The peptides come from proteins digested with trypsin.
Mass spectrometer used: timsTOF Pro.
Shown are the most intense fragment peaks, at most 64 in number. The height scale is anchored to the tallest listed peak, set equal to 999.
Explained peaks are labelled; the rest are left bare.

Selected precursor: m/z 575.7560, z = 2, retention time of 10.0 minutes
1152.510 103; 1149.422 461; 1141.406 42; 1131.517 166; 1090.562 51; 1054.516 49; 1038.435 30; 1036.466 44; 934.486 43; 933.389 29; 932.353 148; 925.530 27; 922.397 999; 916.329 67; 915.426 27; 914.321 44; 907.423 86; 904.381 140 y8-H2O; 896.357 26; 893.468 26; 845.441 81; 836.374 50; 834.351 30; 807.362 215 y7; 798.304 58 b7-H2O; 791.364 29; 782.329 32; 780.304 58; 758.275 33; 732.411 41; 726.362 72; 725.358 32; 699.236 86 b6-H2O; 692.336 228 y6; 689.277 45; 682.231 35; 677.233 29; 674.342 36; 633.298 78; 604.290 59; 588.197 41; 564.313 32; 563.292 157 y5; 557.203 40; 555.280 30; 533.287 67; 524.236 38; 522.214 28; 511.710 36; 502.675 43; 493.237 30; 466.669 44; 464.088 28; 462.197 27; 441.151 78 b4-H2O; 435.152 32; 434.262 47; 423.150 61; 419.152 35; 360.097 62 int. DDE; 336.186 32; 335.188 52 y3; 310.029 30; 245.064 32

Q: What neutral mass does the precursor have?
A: In daltons, 1149.497, from (m/z − 1.00728) × 2.

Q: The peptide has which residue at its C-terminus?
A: Lysine [K].

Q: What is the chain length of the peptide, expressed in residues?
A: The peptide is 10 residues long.

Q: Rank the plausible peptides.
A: EVDDEEVTSK 0.99

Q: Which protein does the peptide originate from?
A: Endoplasmic reticulum lectin (PDIGIT_LOCUS5124, A0A9W4XP12), residues 222 to 231.

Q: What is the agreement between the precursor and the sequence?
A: The calculated m/z comes out at 575.7591, for an error of -5.5 ppm.

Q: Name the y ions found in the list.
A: y3, y5, y6 and y7.